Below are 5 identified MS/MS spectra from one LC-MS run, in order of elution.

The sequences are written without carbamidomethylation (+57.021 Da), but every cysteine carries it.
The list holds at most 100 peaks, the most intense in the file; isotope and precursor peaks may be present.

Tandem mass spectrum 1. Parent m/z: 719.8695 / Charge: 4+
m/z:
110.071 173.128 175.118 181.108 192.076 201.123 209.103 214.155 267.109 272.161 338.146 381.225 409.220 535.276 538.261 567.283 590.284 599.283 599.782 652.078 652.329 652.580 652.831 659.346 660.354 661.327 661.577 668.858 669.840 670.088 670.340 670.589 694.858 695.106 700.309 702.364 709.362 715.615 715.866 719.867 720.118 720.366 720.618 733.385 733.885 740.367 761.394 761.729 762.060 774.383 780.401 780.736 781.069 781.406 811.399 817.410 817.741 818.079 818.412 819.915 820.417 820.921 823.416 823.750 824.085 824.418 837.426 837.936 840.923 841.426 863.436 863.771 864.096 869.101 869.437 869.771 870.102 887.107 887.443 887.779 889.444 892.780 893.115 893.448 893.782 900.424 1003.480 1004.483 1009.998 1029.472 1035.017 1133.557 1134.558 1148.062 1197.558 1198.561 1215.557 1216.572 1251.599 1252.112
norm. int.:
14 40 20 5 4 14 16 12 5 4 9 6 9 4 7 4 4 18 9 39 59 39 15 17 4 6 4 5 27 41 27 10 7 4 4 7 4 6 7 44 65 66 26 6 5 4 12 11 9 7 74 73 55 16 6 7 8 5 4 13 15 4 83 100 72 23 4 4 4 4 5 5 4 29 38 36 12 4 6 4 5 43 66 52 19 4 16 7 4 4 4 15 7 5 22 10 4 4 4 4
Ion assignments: 110.071 [Imm-H]; 173.128 [a2+]; 175.118 [y1+]; 181.108 [internal AH-CO]; 201.123 [b2+]; 209.103 [internal AH]; 267.109 [internal HE]; 272.161 [b3+]; 338.146 [internal AHE]; 381.225 [a4+]; 409.220 [b4+]; 538.261 [b5+]; 599.283 [y11-H2O++]; 599.782 [y11-H2O++ M+1]; 652.078 [y23++++]; 652.329 [y23++++ M+1]; 652.580 [y23++++ M+2]; 652.831 [y23++++ M+3]; 659.346 [y6+]; 660.354 [y6+ M+1]; 669.840 [y24++++]; 670.088 [y24++++ M+1]; 670.340 [y24++++ M+2]; 670.589 [y24++++ M+3]; 709.362 [b13-NH3++]; 715.615 [p-NH3++++]; 715.866 [p-NH3++++ M+1]; 719.867 [p++++]; 720.118 [p++++ M+1]; 720.366 [p++++ M+2]; 720.618 [p++++ M+3]; 761.394 [y20+++]; 761.729 [y20+++ M+1]; 762.060 [y20+++ M+2]; 774.383 [y7+]; 780.401 [y21+++]; 780.736 [y21+++ M+1]; 781.069 [y21+++ M+2]; 781.406 [y21+++ M+3]; 811.399 [y15-NH3++]; 819.915 [y15++]; 820.417 [y15++ M+1]; 820.921 [y15++ M+2]; 823.416 [y22+++]; 823.750 [y22+++ M+1]; 824.085 [y22+++ M+2]; 824.418 [y22+++ M+3]; 869.101 [y23+++]; 869.437 [y23+++ M+1]; 869.771 [y23+++ M+2]; 870.102 [y23+++ M+3]; 889.444 [y16-NH3++]; 892.780 [y24+++]; 893.115 [y24+++ M+1]; 893.448 [y24+++ M+2]; 893.782 [y24+++ M+3]; 1003.480 [y9+]; 1004.483 [y9+ M+1]; 1035.017 [y18-NH3++]; 1197.558 [y11-H2O+]; 1198.561 [y11-H2O+ M+1]; 1215.557 [y11+]
Sequence: TVAHEGPVYQRPVARPDTQDALNADR - 90%
Mods: none; Intensity explained: 89%; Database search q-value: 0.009; Residues the ladder does not order: T1-V2, P7-R11, P12-R15, P16-D17, T18-Q19, A21-D25

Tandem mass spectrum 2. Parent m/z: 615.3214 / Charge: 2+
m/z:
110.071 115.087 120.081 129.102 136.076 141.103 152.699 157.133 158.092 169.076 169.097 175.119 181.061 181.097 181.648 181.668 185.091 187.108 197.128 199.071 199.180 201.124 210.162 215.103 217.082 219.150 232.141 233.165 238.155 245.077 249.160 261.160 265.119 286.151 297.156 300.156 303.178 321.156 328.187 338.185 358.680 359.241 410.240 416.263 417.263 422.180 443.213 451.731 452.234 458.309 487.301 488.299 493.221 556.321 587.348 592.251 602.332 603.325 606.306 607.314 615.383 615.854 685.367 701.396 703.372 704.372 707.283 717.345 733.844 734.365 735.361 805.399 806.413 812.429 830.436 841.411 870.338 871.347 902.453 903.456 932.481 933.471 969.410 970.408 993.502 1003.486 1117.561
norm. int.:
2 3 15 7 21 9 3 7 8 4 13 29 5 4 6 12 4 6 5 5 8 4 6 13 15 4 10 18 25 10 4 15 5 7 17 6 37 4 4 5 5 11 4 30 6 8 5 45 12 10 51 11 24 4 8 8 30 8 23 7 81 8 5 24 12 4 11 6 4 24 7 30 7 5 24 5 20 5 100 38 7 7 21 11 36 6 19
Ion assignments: 158.092 [y1-NH3+]; 175.119 [y1+]; 187.108 [a2+]; 215.103 [b2+]; 297.156 [internal PAQ]; 328.187 [b3+]; 358.680 [y6-H2O++]; 410.240 [internal IPAQ]; 422.180 [y3+]; 443.213 [y8-NH3++]; 451.731 [y8++]; 452.234 [y8++ M+1]; 493.221 [y4+]; 606.306 [y5+]; 607.314 [y5+ M+1]; 717.345 [y6-NH3+]; 734.365 [y6+]; 805.399 [y7+]; 902.453 [y8+]; 903.456 [y8+ M+1]
Sequence: VDIPAQIASCR - 99%
Mods: only the fixed ones; Intensity explained: 33%; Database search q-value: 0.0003; Residues the ladder does not order: V1-D2, S9-C10

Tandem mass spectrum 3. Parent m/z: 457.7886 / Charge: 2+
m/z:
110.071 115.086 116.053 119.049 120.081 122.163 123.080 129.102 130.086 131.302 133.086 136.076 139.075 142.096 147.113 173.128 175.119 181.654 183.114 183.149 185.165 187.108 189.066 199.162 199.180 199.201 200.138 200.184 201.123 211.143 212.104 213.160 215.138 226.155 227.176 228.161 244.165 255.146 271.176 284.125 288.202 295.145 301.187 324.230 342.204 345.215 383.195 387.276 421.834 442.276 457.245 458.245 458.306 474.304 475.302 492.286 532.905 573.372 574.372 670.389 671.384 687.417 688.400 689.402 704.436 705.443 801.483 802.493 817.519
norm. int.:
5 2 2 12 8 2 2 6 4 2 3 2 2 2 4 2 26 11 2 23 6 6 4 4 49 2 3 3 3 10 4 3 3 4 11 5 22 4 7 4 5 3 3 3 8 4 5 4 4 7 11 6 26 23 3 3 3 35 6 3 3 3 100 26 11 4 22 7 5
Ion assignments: 175.119 [y1+]; 185.165 [internal VL-CO]; 187.108 [internal VS]; 199.180 [a2+]; 200.184 [a2+ M+1]; 213.160 [internal VL]; 227.176 [b2+]; 271.176 [y2-NH3+]; 288.202 [y2+]; 342.204 [b3+]; 474.304 [y4+]; 573.372 [y5+]; 574.372 [y5+ M+1]; 670.389 [y6-H2O+]; 688.400 [y6+]; 689.402 [y6+ M+1]; 801.483 [y7+]; 802.493 [y7+ M+1]
Sequence: LLDVSVLR - 99%
Mods: none; Intensity explained: 56%; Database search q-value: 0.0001; Residues the ladder does not order: S5-V6

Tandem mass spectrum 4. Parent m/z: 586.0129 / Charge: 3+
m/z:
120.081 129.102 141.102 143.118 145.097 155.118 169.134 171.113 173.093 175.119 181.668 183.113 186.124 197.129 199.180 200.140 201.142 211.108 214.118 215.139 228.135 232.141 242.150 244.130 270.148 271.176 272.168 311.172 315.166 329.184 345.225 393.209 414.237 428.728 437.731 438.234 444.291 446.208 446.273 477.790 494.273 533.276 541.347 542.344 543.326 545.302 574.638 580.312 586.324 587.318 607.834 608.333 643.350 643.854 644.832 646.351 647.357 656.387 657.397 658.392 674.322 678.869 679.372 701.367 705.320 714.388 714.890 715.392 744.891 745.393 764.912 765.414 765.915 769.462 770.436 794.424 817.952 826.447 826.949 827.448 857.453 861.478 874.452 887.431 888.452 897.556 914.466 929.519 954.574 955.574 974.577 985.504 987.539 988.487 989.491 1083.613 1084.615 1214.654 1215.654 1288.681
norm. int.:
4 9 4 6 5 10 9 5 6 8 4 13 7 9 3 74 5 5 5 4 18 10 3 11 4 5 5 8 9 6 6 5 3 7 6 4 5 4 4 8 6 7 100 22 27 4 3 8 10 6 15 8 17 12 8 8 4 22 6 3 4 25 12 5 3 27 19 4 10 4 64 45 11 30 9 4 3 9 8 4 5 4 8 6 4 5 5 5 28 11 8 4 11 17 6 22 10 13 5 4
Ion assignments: 175.119 [y1+]; 232.141 [y2+]; 272.168 [y5++]; 345.225 [y3+]; 393.209 [b8-H2O++]; 428.728 [b9-H2O++]; 437.731 [b9++]; 438.234 [b9++ M+1]; 446.273 [y4+]; 494.273 [b10++]; 543.326 [y5+]; 874.452 [b9+]; 987.539 [b10+]
Sequence: SHLVHGATALILPTLGR - 90%
Mods: none; Intensity explained: 10%; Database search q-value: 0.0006; Residues the ladder does not order: S1-A9
Apparently also in the isolation window: NLTAAAMEGKLDPVIGR, charge 3, m/z 585.99; its peaks: 228.135 [b2+]; 329.184 [b3+]; 444.291 [y4+]; 541.347 [y5+]; 769.462 [y7+]; 897.556 [y8+]; 954.574 [y9+]; 1083.613 [y10+]; 1214.654 [y11+]

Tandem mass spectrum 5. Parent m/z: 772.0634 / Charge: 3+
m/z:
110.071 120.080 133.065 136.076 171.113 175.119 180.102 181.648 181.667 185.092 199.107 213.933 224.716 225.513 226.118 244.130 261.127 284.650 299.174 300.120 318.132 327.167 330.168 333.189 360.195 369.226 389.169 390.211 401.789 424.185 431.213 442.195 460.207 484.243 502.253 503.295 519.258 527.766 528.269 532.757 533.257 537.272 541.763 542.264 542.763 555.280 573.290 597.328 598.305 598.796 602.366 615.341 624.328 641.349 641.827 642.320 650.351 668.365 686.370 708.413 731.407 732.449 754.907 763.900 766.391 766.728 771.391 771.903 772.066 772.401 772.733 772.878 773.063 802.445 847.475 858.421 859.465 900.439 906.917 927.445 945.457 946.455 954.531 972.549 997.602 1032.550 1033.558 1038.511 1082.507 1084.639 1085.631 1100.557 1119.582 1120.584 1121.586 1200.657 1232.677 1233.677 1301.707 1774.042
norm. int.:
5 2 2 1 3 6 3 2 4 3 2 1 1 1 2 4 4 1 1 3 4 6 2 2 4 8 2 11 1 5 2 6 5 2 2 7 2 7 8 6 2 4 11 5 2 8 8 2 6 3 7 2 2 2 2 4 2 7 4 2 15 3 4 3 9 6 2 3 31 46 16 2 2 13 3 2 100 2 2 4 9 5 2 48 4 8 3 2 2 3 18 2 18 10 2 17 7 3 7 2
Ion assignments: 110.071 [Imm-H]; 120.080 [Imm-F]; 175.119 [y1+]; 532.757 [b10-H2O++]; 533.257 [b10-H2O++ M+1]; 541.763 [b10++]; 542.264 [b10++ M+1]; 542.763 [b10++ M+2]; 598.305 [b11++]; 624.328 [b6+]; 641.827 [b12++]; 732.449 [y6+]; 763.900 [y14-NH3++]; 766.391 [p-NH3+++]; 766.728 [p-NH3+++ M+1]; 772.066 [p+++]; 772.401 [p+++ M+1]; 772.733 [p+++ M+2]; 773.063 [p+++ M+3]; 847.475 [y7+]; 858.421 [b8+]; 906.917 [b17++]; 927.445 [b9-H2O+]; 945.457 [b9+]; 946.455 [b9+ M+1]; 1032.550 [y9+]; 1033.558 [y9+ M+1]; 1082.507 [b10+]; 1119.582 [y10+]; 1120.584 [y10+ M+1]; 1121.586 [y10+ M+2]; 1232.677 [y11+]; 1233.677 [y11+ M+1]
Sequence: RPNGQAFSSHLSGQDMVTLLR - 99%
Mods: none; Intensity explained: 36%; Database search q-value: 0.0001; Residues the ladder does not order: R1-A6, F7-S8, G13-Q14, M16-V17, T18-L20
Apparently also in the isolation window: AATTDLLGAEVIGSAR, charge 2, m/z 772.92; its peaks: 244.130 [b3+]; 333.189 [y3+]; 390.211 [y4+]; 460.207 [b5+]; 503.295 [y5+]; 573.290 [b6+]; 602.366 [y6+]; 686.370 [b7+]; 731.407 [y7+]; 802.445 [y8+]; 859.465 [y9+]; 972.549 [y10+]; 1085.631 [y11+]; 1200.657 [y12+]; 1301.707 [y13+]

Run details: Origin (species): Mycobacterium tuberculosis H37Rv. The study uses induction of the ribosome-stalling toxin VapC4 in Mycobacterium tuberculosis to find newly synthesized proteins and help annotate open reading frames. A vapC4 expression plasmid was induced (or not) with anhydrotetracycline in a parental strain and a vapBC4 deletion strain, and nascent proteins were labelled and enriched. Enzymatic digestion was performed using trypsin. Which instrument? Orbitrap Eclipse.